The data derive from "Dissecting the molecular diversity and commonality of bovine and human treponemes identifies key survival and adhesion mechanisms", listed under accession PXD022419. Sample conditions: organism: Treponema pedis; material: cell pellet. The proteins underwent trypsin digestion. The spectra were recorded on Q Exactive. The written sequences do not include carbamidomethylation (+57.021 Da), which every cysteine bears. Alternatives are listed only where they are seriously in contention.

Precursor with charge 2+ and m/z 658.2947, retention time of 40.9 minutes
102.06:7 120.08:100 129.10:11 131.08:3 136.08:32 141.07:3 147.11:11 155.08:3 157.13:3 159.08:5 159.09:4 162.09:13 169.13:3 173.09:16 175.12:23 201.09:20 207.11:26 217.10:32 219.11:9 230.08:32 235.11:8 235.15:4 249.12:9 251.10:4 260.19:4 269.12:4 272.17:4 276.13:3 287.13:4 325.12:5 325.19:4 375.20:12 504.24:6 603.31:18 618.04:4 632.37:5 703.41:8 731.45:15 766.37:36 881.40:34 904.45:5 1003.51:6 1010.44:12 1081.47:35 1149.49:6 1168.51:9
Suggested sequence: FSAEDYVEAER (99%)
Precursor error: +1.5 ppm | Bond coverage: 9 of 10 | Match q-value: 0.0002
Peak assignments:
- immonium E, 102.06
- immonium F, 120.08
- int. SA-CO, 131.08
- immonium Y, 136.08
- int. SA-H2O, 141.07
- int. SA, 159.08
- int. AE-CO, 173.09
- y1, 175.12
- int. AE, 201.09
- a2, 207.11
- b2-H2O, 217.10
- b2, 235.11
- y2-NH3, 287.13
- y3, 375.20
- y4, 504.24
- y5, 603.31
- y6, 766.37
- y7, 881.40
- y8, 1010.44
- y9, 1081.47
- y10, 1168.51